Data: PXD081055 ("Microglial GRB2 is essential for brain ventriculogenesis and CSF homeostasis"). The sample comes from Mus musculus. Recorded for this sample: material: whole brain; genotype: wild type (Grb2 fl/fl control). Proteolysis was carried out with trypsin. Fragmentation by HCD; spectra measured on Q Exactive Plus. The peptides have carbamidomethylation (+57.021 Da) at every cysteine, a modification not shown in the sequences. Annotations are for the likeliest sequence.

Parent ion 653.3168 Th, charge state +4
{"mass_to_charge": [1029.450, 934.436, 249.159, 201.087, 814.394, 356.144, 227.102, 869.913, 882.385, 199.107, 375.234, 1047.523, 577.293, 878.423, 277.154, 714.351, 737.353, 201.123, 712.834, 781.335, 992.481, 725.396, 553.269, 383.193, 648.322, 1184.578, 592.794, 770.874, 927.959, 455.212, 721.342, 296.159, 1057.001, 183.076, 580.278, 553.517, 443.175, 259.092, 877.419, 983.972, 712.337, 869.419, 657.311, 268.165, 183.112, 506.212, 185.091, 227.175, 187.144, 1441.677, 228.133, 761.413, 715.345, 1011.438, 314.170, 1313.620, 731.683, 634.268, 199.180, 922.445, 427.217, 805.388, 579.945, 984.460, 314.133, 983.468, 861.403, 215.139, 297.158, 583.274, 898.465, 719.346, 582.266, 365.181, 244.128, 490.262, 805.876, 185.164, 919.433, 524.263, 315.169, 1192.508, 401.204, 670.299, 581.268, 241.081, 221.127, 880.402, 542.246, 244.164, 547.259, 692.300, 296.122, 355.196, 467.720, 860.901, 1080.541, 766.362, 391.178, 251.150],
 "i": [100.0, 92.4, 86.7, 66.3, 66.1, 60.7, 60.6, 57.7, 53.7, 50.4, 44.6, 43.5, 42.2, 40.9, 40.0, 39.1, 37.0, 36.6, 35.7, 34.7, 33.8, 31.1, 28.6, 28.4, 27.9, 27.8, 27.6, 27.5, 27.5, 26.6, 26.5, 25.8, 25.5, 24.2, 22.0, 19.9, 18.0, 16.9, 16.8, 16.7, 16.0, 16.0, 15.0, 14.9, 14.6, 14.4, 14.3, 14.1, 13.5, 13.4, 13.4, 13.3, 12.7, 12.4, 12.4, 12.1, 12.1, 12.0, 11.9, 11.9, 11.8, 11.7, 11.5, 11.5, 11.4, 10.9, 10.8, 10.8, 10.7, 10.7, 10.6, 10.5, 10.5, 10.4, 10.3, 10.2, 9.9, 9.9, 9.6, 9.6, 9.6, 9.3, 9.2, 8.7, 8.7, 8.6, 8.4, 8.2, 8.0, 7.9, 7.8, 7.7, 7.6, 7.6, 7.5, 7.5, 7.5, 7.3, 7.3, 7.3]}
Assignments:
- y3 +SLR, 375.234
- y4 +D, 490.262
- y5 +S, 577.293
- y6 +H, 714.351
- y7 +Y, 877.419
- y8 +G, 934.436
- y8++, 467.720
- y9 +L, 1047.523
- y9++, 524.263
- y10 +H, 1184.578
- y10++, 592.794
- y11 +E, 1313.620
- y11++, 657.311
- y12 +Q, 1441.677
- y12++, 721.342
- y13++ +V, 770.874
- y14++ +S, 814.394
- y15++ +Q, 878.423
- y16++ +V, 927.959
- y17++ +E, 992.481
- y18++ +E, 1057.001
- y19+++ +P, 737.353
- y20+++ +S, 766.362
- b2 +EA, 201.087
- b3 +L, 314.170
- b4 +S, 401.204
- b9, 983.468
- y12-H2O++, 712.337
- y12-NH3++, 712.834
- y14-H2O++, 805.388
- y14-NH3++, 805.876
- y15-H2O++, 869.419
- y15-NH3++, 869.913
- y17-NH3++, 983.972
- b2-H2O, 183.076
- b3-H2O, 296.159
- b4-H2O, 383.193
- int(LS-H2O), 183.112
- int(SP), 185.091
- int(PE-CO), 199.107
- int(LS), 201.123
- int(PE), 227.102
- int(VQ), 228.133
- int(EE-H2O), 241.081
- int(HL), 251.150
- int(EE), 259.092
- int(SPE-H2O), 296.122
- int(SPE), 314.133
- int(PEE), 356.144
- int(LSPE), 427.217
- int(SPEE), 443.175
- int(PEEV), 455.212
- int(PEEVQ), 583.274
- int(PEEVQS), 670.299
Possible identities:
1. EALSPEEVQSVQEHLGYHSDSLR	0.99
PTMs: none
Calculated monoisotopic mass: 2609.2358 Da
Mass error: +0.9 ppm
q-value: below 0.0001
From protein: Anamorsin (Ciapin1, Q8WTY4)
Residues: 133-155
Species: Mus musculus
Neutral mass: 2609.238 Da